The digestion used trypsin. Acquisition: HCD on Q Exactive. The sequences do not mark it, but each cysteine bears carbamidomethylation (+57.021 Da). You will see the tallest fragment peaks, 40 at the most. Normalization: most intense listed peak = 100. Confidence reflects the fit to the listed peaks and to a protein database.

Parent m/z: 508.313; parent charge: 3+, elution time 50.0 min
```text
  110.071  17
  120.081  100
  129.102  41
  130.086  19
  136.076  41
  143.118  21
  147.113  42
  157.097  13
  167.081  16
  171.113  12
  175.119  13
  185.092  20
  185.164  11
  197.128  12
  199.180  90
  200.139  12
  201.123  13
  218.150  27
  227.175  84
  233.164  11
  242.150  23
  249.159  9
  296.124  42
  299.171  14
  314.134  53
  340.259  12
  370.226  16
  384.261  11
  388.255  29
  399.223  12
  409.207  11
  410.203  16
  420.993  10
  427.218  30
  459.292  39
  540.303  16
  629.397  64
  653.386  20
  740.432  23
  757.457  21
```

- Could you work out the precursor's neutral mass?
  Mass (neutral) 1521.917 Da, computed as (m/z − 1.00728) × 3.

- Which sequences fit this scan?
  IIIPSEIQGIAGLAK (0.99)

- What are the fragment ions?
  {"y1+": 147.113, "y2+": 218.150, "y4+": 388.255, "y5+": 459.292, "y7+": 629.397, "y8+": 757.457, "b2+": 227.175, "b3+": 340.259, "b6+": 653.386, "y1-H2O+": 129.102, "y1-NH3+": 130.086, "y2-H2O+": 200.139, "y2-NH3+": 201.123, "y8-NH3+": 740.432, "a2+": 199.180, "int GI-CO": 143.118, "int PS-CO": 157.097, "int PS-H2O": 167.081, "int GI": 171.113, "int PS": 185.092, "int IQ": 242.150, "int PSE-H2O": 296.124, "int IQG": 299.171, "int PSE": 314.134, "int IPSE": 427.218}

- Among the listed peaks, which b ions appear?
  b2, b3 and b6.

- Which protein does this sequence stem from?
  Modulator of FtsH protease HflK (hflK, C7G5Q2), residues 286 to 300.